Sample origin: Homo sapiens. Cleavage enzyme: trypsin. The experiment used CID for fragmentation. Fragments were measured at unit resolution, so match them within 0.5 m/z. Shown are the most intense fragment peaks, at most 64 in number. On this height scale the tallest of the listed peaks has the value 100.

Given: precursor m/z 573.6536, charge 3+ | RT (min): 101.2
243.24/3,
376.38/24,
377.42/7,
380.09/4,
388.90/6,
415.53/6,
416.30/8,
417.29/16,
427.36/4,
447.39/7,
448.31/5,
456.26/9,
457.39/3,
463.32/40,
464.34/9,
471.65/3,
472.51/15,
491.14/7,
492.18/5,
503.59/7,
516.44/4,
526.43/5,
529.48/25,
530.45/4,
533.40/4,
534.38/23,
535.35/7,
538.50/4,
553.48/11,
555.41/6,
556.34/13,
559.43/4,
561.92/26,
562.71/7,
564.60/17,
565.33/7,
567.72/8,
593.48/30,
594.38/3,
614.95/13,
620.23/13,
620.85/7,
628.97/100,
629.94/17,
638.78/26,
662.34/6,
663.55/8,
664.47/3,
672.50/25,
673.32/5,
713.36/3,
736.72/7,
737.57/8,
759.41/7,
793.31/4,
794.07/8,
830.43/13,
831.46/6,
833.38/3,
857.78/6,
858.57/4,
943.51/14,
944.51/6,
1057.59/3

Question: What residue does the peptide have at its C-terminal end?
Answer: Lysine [K].

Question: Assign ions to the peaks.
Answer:
376.38	y1 +K[+229.1629]
463.32	y2 +S
534.38	y3 +A
662.34	y4 +Q
388.90	y5(2+) +N
759.41	b4
830.43	b5 +A
943.51	b6 +L
472.51	b6(2+)
1057.59	b7 +N
529.48	b7(2+)
593.48	b8(2+) +Q
628.97	b9(2+) +A
672.50	b10(2+) +S
516.44	y3-18
377.42	y1 M+1
464.34	y2 M+1
535.35	y3 M+1
831.46	b5 M+1
944.51	b6 M+1

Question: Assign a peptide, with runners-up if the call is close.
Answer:
- [+229.1629]-DWVEALNQASK[+229.1629]	0.99

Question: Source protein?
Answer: Pleckstrin homology domain-containing family A member 2 (PLEKHA2, Q9HB19), residues 103 to 113.

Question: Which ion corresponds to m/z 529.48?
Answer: That's b7(2+) at m/z 529.48, in other words the first 7 residues (DWVEALN), charge 2+.

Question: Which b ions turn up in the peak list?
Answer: b4, b5, b6, b7, b8, b9 and b10.